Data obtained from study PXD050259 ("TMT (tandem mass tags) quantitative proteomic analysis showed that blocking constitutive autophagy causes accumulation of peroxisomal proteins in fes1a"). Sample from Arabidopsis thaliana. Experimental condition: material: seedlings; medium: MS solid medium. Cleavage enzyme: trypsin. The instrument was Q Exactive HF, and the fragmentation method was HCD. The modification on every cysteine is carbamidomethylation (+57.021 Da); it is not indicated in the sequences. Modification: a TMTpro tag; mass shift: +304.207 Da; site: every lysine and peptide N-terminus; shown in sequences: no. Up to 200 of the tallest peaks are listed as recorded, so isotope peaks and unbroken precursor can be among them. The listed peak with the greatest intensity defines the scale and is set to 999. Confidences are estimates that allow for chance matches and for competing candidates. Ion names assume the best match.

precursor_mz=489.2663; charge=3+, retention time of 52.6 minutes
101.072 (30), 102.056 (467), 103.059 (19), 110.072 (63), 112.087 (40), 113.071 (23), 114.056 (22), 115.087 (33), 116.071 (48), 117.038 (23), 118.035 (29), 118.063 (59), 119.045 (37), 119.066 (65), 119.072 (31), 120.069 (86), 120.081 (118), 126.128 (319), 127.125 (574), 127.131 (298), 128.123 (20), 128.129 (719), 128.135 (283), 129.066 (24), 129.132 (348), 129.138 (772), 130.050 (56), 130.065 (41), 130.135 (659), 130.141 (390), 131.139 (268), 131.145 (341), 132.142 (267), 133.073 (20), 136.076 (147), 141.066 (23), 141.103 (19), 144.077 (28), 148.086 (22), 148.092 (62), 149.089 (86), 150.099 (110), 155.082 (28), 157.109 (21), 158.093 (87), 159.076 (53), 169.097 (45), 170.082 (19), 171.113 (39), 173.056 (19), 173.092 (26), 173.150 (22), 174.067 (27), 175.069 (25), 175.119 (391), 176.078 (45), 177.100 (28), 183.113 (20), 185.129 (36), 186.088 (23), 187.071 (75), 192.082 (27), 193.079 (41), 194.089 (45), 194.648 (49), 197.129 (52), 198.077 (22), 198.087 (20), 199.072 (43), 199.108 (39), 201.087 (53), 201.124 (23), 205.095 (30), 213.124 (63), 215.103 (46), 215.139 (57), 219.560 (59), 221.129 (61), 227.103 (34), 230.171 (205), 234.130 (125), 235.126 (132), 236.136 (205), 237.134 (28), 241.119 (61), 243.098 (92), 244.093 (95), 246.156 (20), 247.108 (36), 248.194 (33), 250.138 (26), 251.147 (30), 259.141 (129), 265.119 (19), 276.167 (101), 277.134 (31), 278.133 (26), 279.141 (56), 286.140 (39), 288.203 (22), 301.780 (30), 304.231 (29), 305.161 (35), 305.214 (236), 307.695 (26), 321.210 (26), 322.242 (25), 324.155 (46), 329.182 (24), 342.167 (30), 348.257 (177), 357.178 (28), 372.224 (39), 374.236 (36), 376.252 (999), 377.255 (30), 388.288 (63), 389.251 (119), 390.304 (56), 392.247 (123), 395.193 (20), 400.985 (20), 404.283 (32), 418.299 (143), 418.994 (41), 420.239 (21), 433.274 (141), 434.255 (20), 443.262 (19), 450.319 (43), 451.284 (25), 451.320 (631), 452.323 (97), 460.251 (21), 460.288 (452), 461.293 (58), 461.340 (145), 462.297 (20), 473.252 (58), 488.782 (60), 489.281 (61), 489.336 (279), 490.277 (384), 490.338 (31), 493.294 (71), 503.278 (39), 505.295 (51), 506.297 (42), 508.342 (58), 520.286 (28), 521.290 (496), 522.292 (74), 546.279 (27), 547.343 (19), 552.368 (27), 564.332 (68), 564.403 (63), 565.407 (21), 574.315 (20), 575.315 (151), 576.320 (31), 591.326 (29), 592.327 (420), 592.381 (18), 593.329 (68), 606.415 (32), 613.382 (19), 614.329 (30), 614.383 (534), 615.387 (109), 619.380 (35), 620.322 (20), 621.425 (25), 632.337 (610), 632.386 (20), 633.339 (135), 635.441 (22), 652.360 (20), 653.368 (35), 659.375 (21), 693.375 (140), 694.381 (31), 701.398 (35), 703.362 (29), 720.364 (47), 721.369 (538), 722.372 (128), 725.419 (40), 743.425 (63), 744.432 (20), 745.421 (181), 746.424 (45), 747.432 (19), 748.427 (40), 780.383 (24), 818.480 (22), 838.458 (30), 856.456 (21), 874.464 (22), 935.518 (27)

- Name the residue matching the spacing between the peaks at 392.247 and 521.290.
  The interval measures 129.043 and matches glutamate (E), residue mass 129.043.

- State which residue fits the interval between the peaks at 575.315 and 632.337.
  The residue mass of glycine (G) is 57.021, which matches the gap of 57.022.

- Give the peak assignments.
  175.119,y(1)+ +R
276.167,y(2)+ +T
389.251,y(3)+ +L
460.288,y(4)+ +A
575.315,y(5)+ +D
632.337,y(6)+ +G
745.421,y(7)+ +L
874.464,y(8)+ +E
473.252,y(9)++ +A
392.247,b(1)+ +S
521.290,b(2)+ +E
592.327,b(3)+ +A
721.369,b(4)+ +E
157.109,y(1)-H2O+
158.093,y(1)-NH3+
259.141,y(2)-NH3+
372.224,y(3)-NH3+
443.262,y(4)-NH3+
614.329,y(6)-H2O+
856.456,y(8)-H2O+
503.278,b(2)-H2O+
574.315,b(3)-H2O+
703.362,b(4)-H2O+
493.294,a(2)+
564.332,a(3)+
693.375,a(4)+
244.093,GDA internal
286.140,LGD internal
357.178,LGDA internal
102.056,immonium E
112.087,immonium R-NH3
305.214,whole tag
126.128,reporter ion
127.125,reporter ion
127.131,reporter ion
128.123,reporter ion
128.129,reporter ion
128.135,reporter ion
129.132,reporter ion
129.138,reporter ion
130.135,reporter ion
130.141,reporter ion
131.139,reporter ion
131.145,reporter ion
132.142,reporter ion
103.059,immonium E iso1
461.293,y(4)+ iso1
462.297,y(4)+ iso2
522.292,b(2)+ iso1
576.320,y(5)+ iso1
593.329,b(3)+ iso1
633.339,y(6)+ iso1
694.381,a(4)+ iso1
722.372,b(4)+ iso1
746.424,y(7)+ iso1
747.432,y(7)+ iso2

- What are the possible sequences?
  SEAELGDALTR - 99%

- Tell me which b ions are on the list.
  b1, b2, b3 and b4.

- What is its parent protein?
  26S proteasome non-ATPase regulatory subunit 2 homolog A (RPN1A, Q9SIV2), residues 551 to 561.

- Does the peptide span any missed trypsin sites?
  Count: 0.

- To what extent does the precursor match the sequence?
  A theoretical m/z of 489.2654 puts the error at +1.8 ppm.